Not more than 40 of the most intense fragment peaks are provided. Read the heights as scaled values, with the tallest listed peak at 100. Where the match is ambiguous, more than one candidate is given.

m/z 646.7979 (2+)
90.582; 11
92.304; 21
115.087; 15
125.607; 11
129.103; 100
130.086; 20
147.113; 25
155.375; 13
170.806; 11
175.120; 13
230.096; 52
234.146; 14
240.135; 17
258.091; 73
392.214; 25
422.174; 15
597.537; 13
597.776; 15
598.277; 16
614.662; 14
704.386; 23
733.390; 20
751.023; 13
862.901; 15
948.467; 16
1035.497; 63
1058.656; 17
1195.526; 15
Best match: PC[+57.0215]SEDAAAVSASK (prob. 99%)
Elemental formula: C51H85N15O22S
Monoisotopic mass: 1291.5714 Da
Bonds covered: 7 of 12
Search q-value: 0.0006
Species: Mus musculus
Order taken from the database: E4-D5, A6-V9, S10-A11
Interpreted peaks: y1 147.113; y2 234.146; y4 392.214; y8 704.386; y10 948.467; y11 1035.497; y12 1195.526; b2 258.091; y1-H2O 129.103; y1-NH3 130.086; a2 230.096

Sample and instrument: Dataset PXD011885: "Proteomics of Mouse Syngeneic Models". The sample derives from Mus musculus. Conditions of this sample: strain: EMT6; tumor type: breast cancer; extract: membrane-enriched fraction. Peptides were generated by digestion with trypsin. MS/MS on Q Exactive, fragmentation by HCD.